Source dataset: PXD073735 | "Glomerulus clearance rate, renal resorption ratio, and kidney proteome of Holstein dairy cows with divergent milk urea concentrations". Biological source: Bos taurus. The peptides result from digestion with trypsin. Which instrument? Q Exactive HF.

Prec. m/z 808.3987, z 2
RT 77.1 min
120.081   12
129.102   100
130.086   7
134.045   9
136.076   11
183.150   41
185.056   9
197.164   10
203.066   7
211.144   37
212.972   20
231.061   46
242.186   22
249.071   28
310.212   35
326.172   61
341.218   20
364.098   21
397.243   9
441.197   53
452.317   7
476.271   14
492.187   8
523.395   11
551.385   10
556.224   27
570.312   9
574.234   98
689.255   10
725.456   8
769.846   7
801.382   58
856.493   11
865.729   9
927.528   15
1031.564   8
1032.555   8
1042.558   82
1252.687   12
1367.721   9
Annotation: 134.045 y1; 183.150 IP-CO internal; 211.144 IP internal; 231.061 y2-H2O; 242.186 b2; 249.071 y2; 310.212 PIV internal; 326.172 DPL internal; 364.098 y3; 397.243 PIVS internal; 441.197 DPLD internal; 452.317 b4; 523.395 a5; 551.385 b5; 556.224 y5-H2O; 570.312 b11++; 574.234 y5; 689.255 y6; 725.456 b7; 856.493 b8; 927.528 b9; 1042.558 b10; 1252.687 b12; 1367.721 b13
Sequences that fit:
- KIPIVSSMADPLDDD: 0.99
Matched intensity: 68%
Bonds covered: 11 of 14
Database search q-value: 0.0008
Taxon: Bos taurus
Neutral mass: 1614.783 Da